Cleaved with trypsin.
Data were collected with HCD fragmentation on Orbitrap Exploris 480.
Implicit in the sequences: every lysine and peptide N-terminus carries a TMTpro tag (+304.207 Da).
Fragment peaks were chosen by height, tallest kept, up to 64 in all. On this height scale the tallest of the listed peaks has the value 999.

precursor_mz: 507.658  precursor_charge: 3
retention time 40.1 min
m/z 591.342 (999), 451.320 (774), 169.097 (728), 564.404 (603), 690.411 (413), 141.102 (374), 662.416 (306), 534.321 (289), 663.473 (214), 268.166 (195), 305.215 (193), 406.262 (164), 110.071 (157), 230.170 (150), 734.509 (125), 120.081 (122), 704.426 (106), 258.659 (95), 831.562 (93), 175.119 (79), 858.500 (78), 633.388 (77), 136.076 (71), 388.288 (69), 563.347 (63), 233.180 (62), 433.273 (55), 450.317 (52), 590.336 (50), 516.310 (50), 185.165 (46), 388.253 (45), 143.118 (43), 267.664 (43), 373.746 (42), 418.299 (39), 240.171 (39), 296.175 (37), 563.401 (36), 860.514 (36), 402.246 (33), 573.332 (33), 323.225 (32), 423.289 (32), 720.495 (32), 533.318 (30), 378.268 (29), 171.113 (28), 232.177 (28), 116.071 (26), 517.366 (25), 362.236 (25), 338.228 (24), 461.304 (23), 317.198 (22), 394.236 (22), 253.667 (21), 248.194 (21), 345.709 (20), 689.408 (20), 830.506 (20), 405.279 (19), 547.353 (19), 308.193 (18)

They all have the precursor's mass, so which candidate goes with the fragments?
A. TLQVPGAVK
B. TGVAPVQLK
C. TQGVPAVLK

C (TQGVPAVLK).

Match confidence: very strong
Explained peaks: int. PA-CO (141.102), int. AV-CO (143.118), int. PA (169.097), int. AV (171.113), int. VPA (268.166), tag ion (305.215), a1 (378.268), b1 (406.262), y1 (451.320), b2-H2O (516.310), b2 (534.321), a3 (563.347), y2 (564.404), b3-H2O (573.332), b3 (591.342), a4 (662.416), y3 (663.473), b4 (690.411), y4 (734.509), a6 (830.506), y5 (831.562), b6 (858.500)